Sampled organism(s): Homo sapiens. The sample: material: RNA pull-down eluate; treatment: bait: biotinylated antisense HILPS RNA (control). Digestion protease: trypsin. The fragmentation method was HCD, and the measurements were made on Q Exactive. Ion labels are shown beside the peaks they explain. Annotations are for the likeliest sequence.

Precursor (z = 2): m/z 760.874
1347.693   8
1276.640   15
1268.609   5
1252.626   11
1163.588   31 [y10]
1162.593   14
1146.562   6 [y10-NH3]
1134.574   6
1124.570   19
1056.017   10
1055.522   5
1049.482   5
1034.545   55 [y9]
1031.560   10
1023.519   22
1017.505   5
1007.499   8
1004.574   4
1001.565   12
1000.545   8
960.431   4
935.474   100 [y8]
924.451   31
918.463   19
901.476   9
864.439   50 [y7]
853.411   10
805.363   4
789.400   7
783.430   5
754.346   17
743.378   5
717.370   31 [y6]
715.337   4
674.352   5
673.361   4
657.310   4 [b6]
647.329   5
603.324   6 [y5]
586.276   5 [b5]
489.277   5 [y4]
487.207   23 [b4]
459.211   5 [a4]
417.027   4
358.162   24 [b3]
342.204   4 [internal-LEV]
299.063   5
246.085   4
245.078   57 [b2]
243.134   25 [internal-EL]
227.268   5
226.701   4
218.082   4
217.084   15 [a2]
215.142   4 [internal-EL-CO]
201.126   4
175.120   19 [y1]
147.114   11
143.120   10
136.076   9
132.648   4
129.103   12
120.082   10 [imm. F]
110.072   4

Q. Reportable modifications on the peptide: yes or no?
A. No reportable modification.

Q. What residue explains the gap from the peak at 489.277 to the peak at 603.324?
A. Between the peaks lies a gap of 114.047, matching asparagine (N), for which the residue mass is 114.043.

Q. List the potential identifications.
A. DELEVAFNNTNVR
ID confidence: 0.99

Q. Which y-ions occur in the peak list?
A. y1, y4, y5, y6, y7, y8, y9 and y10.